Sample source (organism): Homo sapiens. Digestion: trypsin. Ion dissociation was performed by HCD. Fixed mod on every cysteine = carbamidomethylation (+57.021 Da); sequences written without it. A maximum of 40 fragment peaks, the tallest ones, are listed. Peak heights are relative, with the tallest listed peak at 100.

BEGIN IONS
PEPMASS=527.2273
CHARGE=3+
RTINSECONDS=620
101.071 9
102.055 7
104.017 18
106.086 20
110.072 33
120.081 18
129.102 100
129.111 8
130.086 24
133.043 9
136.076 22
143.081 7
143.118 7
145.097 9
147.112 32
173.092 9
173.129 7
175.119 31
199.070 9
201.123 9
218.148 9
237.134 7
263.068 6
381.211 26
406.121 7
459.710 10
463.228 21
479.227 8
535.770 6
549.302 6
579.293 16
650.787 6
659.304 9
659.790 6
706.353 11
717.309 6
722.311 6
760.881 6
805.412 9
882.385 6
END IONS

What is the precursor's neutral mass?
Multiplying (m/z − 1.00728) by 3 gives a neutral mass of 1578.660 Da.

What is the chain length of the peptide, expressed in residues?
Residue count: 14.

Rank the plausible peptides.
  M(+15.99)DCSGAHVQVTCAK	firm

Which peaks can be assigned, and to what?
147.11 y1 | 218.15 y2 | 479.23 y4 | 706.35 y6 | 805.41 y7 | 535.77 y10^2+ | 579.29 y11^2+ | 659.30 y12^2+ | 263.07 b2 | 129.10 y1-18 | 130.09 y1-17 | 201.12 y2-17 | 463.23 y8-17^2+ | 650.79 y12-17^2+ | 199.07 b2-64 | 101.07 Imm-Q | 110.07 Imm-H | 133.04 Imm-C(cam)

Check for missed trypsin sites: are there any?
Missed cleavages: none.

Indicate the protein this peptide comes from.
Leucine-rich repeat-containing protein 37A (LRRC37A, A6NMS7), residues 1503 to 1516 (shared; other genes: 2).

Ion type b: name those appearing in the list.
b2.